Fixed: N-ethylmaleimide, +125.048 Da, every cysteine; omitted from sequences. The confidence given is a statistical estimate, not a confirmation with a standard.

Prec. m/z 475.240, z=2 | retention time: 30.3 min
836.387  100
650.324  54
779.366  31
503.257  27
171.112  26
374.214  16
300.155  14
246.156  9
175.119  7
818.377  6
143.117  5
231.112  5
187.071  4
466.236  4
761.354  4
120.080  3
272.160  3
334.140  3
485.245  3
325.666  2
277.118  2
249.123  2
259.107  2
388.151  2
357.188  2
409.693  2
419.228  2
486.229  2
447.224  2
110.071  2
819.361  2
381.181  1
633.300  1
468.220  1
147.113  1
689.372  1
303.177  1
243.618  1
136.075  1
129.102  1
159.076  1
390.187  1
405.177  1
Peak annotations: 175.119 y1 +R, 246.156 y2 +A, 374.214 y3 +Q, 503.257 y4 +E, 650.324 y5 +F, 325.666 y5 2+, 779.366 y6 +E, 390.187 y6 2+, 836.387 y7 +G, 171.112 b2 +LG, 300.155 b3 +E, 447.224 b4 +F, 357.188 y3-NH3, 485.245 y4-H2O, 486.229 y4-NH3, 243.618 y4-NH3 2+, 633.300 y5-NH3, 761.354 y6-H2O, 381.181 y6-H2O 2+, 818.377 y7-H2O, 819.361 y7-NH3, 409.693 y7-H2O 2+, 143.117 a2, 272.160 a3, 419.228 a4, 466.236 parent-H2O 2+, 159.076 internal GE-CO, 187.071 internal GE, 249.123 internal EF-CO, 259.107 internal EF-H2O, 277.118 internal EF, 334.140 internal GEF, 405.177 internal FEQ, 120.080 imm(F)
Proposed peptide: LGEFEQAR (confidence 99%)
Chemical formula: C41H64N12O14
Calculated mass: 948.4665 Da
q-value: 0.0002
Residues whose order the peaks leave open: none

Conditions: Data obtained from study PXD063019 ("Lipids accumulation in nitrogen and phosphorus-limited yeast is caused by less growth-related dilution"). The study covers Yarrowia lipolytica and Rhodotorula toruloides. The study tests whether lipid accumulation in nitrogen- or phosphorus-limited oleaginous yeasts comes from higher lipid biosynthetic flux or from less dilution by growth, using 13C-glucose tracing and quantitative proteomics in Rhodotorula toruloides and Yarrowia lipolytica. These runs are label-free, absolute-quantification proteomics of R. toruloides lysate spiked with the UPS2 standard and fractionated by reverse-phase HPLC. Sample details: strain: IFO0880; material: cells; method: label-free data-dependent acquisition, Orbitrap Fusion Lumos. Cleavage enzyme: trypsin. The technique used to fragment the peptides was HCD.